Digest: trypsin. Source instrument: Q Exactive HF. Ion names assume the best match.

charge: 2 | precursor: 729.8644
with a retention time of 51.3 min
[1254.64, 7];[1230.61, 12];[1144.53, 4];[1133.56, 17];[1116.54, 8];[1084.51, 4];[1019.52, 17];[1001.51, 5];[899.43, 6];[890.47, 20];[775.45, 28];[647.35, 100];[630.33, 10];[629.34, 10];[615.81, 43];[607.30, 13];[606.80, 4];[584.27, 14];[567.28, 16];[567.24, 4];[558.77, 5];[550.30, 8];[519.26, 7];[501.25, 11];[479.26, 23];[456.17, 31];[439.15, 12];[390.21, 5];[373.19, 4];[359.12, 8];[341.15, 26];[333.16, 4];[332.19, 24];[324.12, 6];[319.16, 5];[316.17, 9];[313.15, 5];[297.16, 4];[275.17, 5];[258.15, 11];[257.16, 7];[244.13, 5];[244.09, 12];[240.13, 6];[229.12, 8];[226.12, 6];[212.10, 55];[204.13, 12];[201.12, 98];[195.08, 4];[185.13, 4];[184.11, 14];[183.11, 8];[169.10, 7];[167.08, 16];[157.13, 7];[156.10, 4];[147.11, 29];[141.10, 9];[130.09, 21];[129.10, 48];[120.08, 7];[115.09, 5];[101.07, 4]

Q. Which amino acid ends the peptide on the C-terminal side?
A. Lysine [K].

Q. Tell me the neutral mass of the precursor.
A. 1457.714 Da, from (m/z − 1.00728) × 2.

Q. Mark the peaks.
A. y1 +K = 147.11, y2 +Q = 275.17, y3 +G = 332.19, y4 +F = 479.26, y5 +A = 550.30, y6 +P = 647.35, y7 +K = 775.45, y8 +D = 890.47, y9 +E = 1019.52, y10 +N = 1133.56, y10 2+ = 567.28, y11 +P = 1230.61, y11 2+ = 615.81, b2 +DL = 229.12, y1-H2O = 129.10, y1-NH3 = 130.09, y2-H2O = 257.16, y2-NH3 = 258.15, y6-NH3 = 630.33, y9-H2O = 1001.51, y10-NH3 = 1116.54, y10-NH3 2+ = 558.77, y11-H2O 2+ = 606.80, y11-NH3 2+ = 607.30, b11-NH3 2+ = 584.27, a2 = 201.12, internal-PA-CO = 141.10, internal-PA = 169.10, internal-PN-CO = 184.11, internal-PN = 212.10, internal-NE = 244.09, internal-DK = 244.13, internal-PAF = 316.17, internal-FGQ = 333.16, internal-PNE = 341.15, internal-NED = 359.12, internal-PNED = 456.17, internal-PAFGQ = 501.25, Imm-Q = 101.07, Imm-F = 120.08

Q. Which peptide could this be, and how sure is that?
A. {"DLPNEDKPAFGQK": "firm"}

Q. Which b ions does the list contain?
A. b2.

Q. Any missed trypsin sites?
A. No site was missed.